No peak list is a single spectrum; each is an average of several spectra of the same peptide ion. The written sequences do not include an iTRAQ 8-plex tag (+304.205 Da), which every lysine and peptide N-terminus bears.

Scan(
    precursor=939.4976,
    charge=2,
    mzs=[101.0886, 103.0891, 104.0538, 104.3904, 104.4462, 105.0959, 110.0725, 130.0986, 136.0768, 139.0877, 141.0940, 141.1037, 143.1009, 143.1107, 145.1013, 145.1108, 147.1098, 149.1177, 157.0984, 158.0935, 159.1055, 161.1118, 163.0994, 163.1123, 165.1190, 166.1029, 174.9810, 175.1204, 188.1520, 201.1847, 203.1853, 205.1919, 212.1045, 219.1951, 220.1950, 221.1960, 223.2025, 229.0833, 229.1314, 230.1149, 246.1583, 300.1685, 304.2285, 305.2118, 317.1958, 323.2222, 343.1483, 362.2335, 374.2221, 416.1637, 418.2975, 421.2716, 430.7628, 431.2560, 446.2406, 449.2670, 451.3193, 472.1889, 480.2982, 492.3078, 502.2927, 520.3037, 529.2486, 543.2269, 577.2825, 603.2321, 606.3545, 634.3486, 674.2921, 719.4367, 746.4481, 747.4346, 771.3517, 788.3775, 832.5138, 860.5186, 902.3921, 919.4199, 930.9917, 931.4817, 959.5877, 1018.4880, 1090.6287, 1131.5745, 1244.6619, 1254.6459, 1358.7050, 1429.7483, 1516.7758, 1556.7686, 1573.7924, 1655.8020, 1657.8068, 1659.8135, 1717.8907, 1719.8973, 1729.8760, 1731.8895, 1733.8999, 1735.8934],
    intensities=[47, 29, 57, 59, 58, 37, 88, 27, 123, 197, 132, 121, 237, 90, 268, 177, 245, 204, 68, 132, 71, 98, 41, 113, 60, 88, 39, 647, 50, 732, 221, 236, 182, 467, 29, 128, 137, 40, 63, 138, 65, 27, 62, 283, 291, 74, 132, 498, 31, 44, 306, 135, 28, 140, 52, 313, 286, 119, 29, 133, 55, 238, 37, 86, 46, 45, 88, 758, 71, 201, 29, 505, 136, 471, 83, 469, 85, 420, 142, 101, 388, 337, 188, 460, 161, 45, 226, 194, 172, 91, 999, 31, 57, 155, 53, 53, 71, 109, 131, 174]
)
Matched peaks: 175.1204 [y1], 246.1583 [y2], 317.1958 [y3], 446.2406 [y4], 577.2825 [y5], 788.3775 [y7], 919.4199 [y8], 1018.4880 [y9], 1131.5745 [y10], 1244.6619 [y11], 1358.7050 [y12], 1429.7483 [y13], 1516.7758 [y14], 362.2335 [b1], 449.2670 [b2], 520.3037 [b3], 634.3486 [b4], 747.4346 [b5], 860.5186 [b6], 959.5877 [b7], 1090.6287 [b8], 158.0935 [y1-NH3], 229.1314 [y2-NH3], 300.1685 [y3-NH3], 674.2921 [y6-NH3], 771.3517 [y7-NH3], 902.3921 [y8-NH3], 431.2560 [b2-H2O], 502.2927 [b3-H2O], 421.2716 [a2], 492.3078 [a3], 606.3545 [a4], 719.4367 [a5], 930.9917 [prec-NH3++], 212.1045 [int. PN], 343.1483 [int. MPN], 472.1889 [int. PNME], 543.2269 [int. PNMEA], 104.0538 [M immonium], 305.2118 [whole tag], 931.4817 [prec-NH3++ isotope]
Peptide matches:
1. GSANILVMPNMEAAR 99%
Mods: only the fixed ones
Formula: C72[13C]7H136N23[15N]O24S2
Matched intensity: 54%
Backbone bonds with an ion: 13 of 14
Protein: NADP-dependent malic enzyme (maeB, P76558)
Residues: 690-704
Stretches of unproven order: P9-N10

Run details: Source species: Escherichia coli. The technique used to fragment the peptides was HCD.